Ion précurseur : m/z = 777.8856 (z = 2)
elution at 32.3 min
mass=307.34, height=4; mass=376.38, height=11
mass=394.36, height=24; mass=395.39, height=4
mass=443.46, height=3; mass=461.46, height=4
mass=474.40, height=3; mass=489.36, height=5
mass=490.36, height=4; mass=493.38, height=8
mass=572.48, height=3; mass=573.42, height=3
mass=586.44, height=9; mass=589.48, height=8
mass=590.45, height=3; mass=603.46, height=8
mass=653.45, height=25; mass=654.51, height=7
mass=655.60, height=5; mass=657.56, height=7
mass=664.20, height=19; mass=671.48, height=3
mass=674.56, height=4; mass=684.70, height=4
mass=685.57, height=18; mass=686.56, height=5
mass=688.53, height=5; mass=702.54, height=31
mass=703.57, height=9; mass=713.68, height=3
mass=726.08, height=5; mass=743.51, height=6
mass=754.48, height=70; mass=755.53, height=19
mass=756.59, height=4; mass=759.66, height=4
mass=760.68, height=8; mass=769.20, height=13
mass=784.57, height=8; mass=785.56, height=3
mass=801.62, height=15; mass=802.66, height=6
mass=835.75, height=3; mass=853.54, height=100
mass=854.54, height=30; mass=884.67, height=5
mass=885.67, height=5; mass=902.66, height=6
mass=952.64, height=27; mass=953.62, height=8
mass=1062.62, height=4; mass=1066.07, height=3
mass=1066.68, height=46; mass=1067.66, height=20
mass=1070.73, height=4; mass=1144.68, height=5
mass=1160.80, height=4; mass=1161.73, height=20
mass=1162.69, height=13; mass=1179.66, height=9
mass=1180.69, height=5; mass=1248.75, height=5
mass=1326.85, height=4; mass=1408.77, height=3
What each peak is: 307.34 is y2, 376.38 is b3, 394.36 is y3, 395.39 is y3 iso1, 461.46 is a4, 489.36 is b4, 493.38 is y4, 586.44 is b5-NH3, 603.46 is b5, 653.45 is y5, 654.51 is y5 iso1, 664.20 is y11(2+), 674.56 is a6, 685.57 is b6-NH3, 686.56 is b6-NH3 iso1, 702.54 is b6, 703.57 is b6 iso1, 754.48 is y6, 755.53 is y6 iso1, 769.20 is prec-H2O(2+), 784.57 is b7-NH3, 785.56 is b7-NH3 iso1, 801.62 is b7, 802.66 is b7 iso1, 853.54 is y7, 854.54 is y7 iso1, 884.67 is b8-H2O, 902.66 is b8, 952.64 is y8, 953.62 is y8 iso1, 1062.62 is b9, 1066.68 is y9, 1067.66 is y9 iso1, 1144.68 is b10-NH3, 1161.73 is b10, 1179.66 is y10, 1180.69 is y10 iso1, 1248.75 is b11, 1326.85 is y11, 1408.77 is b12
Plausible peptides:
#1 IDFLNVVTC(+57.02)VSC(+57.02)K	99%
Molecular formula: C67H111N17O21S2 | Calculated mass: 1553.7582 Da | Intensity explained: 85% | Bonds covered: 11 of 12 | Protein: Netrin-G2 (NTNG2, Q96CW9) | Organism: Homo sapiens | Observed mass: 1553.757 Da | Peptide ends: one end was not made by the enzyme | Residues whose order the peaks leave open: I1-D2

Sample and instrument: The sample under study is from Homo sapiens. Sample conditions: strain: Expi293F; material: purified protein from PI-PLC-released cell supernatant; genotype: transient expression of HA-NTNG2; extract: HA affinity purification, in-gel chymotrypsin digest. The protease used was chymotrypsin. Instrument used: LTQ Orbitrap Velos. Fragment masses are of low resolution, good to about 0.5 m/z.